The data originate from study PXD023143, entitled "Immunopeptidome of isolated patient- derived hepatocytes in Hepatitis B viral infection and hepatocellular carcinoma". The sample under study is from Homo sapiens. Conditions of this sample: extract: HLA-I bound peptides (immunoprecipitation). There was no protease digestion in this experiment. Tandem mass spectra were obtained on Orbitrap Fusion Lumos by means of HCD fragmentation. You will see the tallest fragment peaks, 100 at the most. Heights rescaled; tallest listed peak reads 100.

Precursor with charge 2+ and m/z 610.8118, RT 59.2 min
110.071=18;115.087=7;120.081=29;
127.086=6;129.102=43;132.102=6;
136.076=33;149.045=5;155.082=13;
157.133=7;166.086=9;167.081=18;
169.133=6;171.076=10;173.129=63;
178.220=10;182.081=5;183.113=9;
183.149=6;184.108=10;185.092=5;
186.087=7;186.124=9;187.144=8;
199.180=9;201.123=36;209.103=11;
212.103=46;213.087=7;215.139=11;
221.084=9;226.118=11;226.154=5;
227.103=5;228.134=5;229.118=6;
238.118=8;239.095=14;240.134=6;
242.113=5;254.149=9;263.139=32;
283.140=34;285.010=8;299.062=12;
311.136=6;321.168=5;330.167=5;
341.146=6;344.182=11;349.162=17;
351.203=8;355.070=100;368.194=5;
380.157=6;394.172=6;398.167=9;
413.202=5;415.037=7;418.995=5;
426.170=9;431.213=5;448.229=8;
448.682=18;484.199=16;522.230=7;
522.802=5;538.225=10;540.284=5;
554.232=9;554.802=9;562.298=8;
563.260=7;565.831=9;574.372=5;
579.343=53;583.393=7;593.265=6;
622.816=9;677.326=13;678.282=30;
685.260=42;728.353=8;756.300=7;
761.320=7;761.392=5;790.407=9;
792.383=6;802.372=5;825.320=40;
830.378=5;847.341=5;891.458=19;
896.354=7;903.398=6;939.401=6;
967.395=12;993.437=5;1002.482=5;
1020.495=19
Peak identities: y1 166.086, y2 263.139, y5 562.298, y6 677.326, y7 790.407, y8 891.458, y9 1020.495, b2 201.123, b3 330.167, b4 431.213, y9-H2O 1002.482, b2-H2O 183.113, b4-H2O 413.202, a2 173.129, internal-LET 344.182, imm. F 120.081
Best match: SLETLDNGKPF (confidence 99%)
Formula: C54H85N13O19 | Theoretical neutral mass: 1219.6085 Da | Share of listed intensity explained: 21% | Bonds covered: 7 of 10 | Taxon: Homo sapiens | Stretches of unproven order: S1-L2, N7-K9